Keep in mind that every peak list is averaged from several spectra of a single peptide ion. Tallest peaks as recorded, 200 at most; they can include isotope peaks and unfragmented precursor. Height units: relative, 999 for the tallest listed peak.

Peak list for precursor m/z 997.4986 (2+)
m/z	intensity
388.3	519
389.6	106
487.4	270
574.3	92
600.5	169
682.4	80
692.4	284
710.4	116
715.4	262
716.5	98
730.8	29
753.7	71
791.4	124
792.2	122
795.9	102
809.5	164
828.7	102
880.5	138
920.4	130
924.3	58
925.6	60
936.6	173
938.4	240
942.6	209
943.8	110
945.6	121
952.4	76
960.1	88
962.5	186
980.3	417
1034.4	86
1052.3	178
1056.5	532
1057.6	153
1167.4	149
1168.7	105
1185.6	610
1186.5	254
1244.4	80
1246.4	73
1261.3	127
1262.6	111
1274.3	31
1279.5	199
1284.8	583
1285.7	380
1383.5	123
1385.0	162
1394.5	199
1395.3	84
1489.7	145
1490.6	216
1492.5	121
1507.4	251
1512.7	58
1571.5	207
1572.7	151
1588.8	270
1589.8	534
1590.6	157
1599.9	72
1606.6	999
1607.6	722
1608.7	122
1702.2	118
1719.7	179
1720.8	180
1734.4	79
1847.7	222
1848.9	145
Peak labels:
b14 1606.6
b14 M+1 1607.6
y10 1185.6
y11 1284.8
y9 1056.5
y3 388.3
y11 M+1 1285.7
y12 2+ or b6-H2O 692.4
y4 487.4
b14-H2O 1588.8
y6 715.4
y10 M+1 1186.5
b8 938.4
b16 1847.7
b13-NH3 1490.6
y8 942.6
b12 1394.5
b11 1279.5
b15 M+1 1720.8
b15 1719.7
b9 1052.3
y5 600.5
b7 809.5
y9 M+1 1057.6
b13-H2O 1489.7
y15 2+ 880.5
b8-H2O 920.4
b7-H2O or y14-H2O 2+ 791.4
y12 1383.5
b6 710.4
b11-NH3 1262.6
y7 828.7
y6 M+1 716.5
b9-H2O 1034.4
b12 M+1 1395.3
y14 1599.9
y8-NH3 925.6
y13 1512.7
Call: SFC(cam)SEVVENNLDLVLQK
Confidence: firm, 99%
Also possible: -
Modified residues: carbamidomethylation on C3
Molecular formula: C86H140N22O30S
Intensity explained: 68%
Source protein: Uncharacterized protein C14G10.02 (SPCC14G10.02, O74415)
Organism: Schizosaccharomyces pombe

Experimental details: The analysed material came from Schizosaccharomyces pombe. Fragmentation = CID. Fragment masses are of low resolution, good to about 0.5 m/z.